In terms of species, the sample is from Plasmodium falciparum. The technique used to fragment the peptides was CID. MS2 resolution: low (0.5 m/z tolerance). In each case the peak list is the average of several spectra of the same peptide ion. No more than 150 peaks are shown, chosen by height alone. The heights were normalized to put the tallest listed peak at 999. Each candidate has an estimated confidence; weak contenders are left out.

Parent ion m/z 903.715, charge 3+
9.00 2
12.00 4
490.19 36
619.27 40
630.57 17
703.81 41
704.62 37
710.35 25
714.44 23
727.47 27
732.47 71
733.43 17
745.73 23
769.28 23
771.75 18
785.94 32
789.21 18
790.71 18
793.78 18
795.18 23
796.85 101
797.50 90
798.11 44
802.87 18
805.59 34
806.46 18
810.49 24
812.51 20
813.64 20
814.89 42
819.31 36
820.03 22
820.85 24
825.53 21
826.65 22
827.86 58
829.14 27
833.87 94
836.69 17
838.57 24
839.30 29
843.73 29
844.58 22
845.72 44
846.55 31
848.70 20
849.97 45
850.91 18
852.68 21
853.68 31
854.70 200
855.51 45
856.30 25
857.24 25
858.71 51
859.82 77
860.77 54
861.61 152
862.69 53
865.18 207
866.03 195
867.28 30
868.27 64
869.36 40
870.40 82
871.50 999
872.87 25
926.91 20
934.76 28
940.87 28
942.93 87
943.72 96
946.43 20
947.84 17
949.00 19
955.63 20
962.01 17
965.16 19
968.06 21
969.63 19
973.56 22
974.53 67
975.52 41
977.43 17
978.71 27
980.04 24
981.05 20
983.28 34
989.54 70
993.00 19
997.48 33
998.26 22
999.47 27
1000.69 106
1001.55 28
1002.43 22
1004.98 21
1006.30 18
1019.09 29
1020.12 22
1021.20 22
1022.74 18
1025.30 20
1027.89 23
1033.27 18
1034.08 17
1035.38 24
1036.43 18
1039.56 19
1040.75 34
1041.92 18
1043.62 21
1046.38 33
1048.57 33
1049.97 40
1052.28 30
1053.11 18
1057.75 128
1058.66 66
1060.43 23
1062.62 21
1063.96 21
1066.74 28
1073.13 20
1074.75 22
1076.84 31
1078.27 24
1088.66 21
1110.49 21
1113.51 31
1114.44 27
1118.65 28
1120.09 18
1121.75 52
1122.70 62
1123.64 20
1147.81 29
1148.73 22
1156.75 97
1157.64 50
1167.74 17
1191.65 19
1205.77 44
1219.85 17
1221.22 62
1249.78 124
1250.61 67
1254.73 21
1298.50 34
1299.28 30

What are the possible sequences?
IGES[Phospho]ENDYEGEREFLELENSNR
Estimated confidence: confident, 99%

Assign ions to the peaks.
- y5, 619.27
- b6, 710.35
- y6, 732.47
- y6 isotope, 733.43
- y13²⁺, 796.85
- y7 or y14²⁺, 861.61
- parent-H3PO4³⁺, 871.50
- y15²⁺, 942.93
- y8, 974.53
- y8 isotope, 975.52
- y16²⁺, 1000.69
- y17²⁺, 1057.75
- b19-H3PO4²⁺, 1118.65
- y9, 1121.75
- y19-H3PO4²⁺, 1156.75
- y21-H3PO4²⁺, 1249.78

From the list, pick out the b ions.
b6.

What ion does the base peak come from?
The identity of the m/z 871.50 peak is parent-H3PO4³⁺: the whole peptide after loss of phosphoric acid.

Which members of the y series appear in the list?
y5, y6, y8, y9, y13, y15, y16 and y17.

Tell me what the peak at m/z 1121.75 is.
The signal at m/z 1121.75 is annotated y9: the last 9 residues (FLELENSNR), charge 1+.